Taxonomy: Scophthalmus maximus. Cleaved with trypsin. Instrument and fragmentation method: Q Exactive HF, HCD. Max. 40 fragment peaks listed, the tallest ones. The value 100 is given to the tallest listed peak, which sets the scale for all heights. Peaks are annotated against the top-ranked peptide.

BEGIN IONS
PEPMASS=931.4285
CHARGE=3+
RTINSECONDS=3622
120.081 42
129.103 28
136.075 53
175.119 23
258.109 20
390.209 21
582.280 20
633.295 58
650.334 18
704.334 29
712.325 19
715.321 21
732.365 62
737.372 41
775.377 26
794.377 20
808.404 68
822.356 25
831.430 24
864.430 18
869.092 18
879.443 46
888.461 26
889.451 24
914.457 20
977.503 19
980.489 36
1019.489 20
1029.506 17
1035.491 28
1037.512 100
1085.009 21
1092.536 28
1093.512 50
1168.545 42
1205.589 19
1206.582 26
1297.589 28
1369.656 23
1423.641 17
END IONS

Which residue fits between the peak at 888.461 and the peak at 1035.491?
A residue mass of 147.035, that of methionine (M) with oxidation, matches the observed gap of 147.030.

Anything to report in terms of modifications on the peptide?
Yes; oxidation on M9 and oxidation on M16.

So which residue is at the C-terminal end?
Arginine, R.

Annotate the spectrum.
y1 +R	175.119
y3 +SQ	390.209
y5 +NE	633.295
y6 +V	732.365
y7 +V	831.430
y9 +DM(+15.99)	1093.512
y10 +L	1206.582
y11 +Y	1369.656
b6	704.334
b7 +A	775.377
b8 +L	888.461
b9 +M(+15.99)	1035.491
b10^2+ +Q	582.280
b12 +ME	1423.641
b12^2+	712.325
immonium Y	136.075

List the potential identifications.
GRPTYEALM(+15.99)QMEYLDM(+15.99)VVNESQR [95%]

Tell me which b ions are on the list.
b6, b7, b8, b9, b10 and b12.

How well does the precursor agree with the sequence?
The m/z should be 931.4278 in theory, so the error is +0.8 ppm.

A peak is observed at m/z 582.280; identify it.
m/z: 582.280 | Ion: b10^2+ | Description: the first 10 residues (GRPTYEALMQ), charge 2+

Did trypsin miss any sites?
There are none.